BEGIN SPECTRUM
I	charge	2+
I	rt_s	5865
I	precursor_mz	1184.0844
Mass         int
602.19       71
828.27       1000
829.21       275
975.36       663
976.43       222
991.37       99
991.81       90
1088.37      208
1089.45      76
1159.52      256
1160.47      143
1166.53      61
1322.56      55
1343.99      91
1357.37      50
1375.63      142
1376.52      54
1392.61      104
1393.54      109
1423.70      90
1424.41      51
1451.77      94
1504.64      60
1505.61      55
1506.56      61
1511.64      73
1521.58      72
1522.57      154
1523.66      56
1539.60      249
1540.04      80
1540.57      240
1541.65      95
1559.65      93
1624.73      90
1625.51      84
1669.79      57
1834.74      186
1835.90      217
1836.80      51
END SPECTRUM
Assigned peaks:
mz,ion
828.27,y7
975.36,y8
1088.37,y9
1159.52,y10
1322.56,y11
1423.70,y12
1624.73,y14
1834.74,y16
991.37,y17²⁺
1392.61,b13
1539.60,b14
1375.63,b13-NH3
1521.58,b14-H2O
1522.57,b14-NH3
1511.64,a14
829.21,y7 13C
976.43,y8 13C
1089.45,y9 13C
1160.47,y10 13C
1376.52,b13-NH3 13C
1393.54,b13 13C
1523.66,b14-NH3 13C
1835.90,y16 13C
Plausible peptides:
1) VGNDFPINSTYALFPEGIEQR - 99%
Mods: none
Formula: C107H159N27O34
Error: -0.0 ppm
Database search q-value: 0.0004
Precursor neutral mass: 2366.154 Da
Residues the ladder does not order: V1-D4, P6-I7, N8-S9, P15-R21

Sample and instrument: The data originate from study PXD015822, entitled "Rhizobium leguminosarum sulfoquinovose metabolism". Species sampled: Rhizobium cf. leguminosarum. Sample details: material: whole cell lysate; treatment: sulfoquinovose. Digested with trypsin. Fragment spectra were generated by CID and measured on LTQ Orbitrap Elite. Fragment m/z values are accurate only to about 0.5.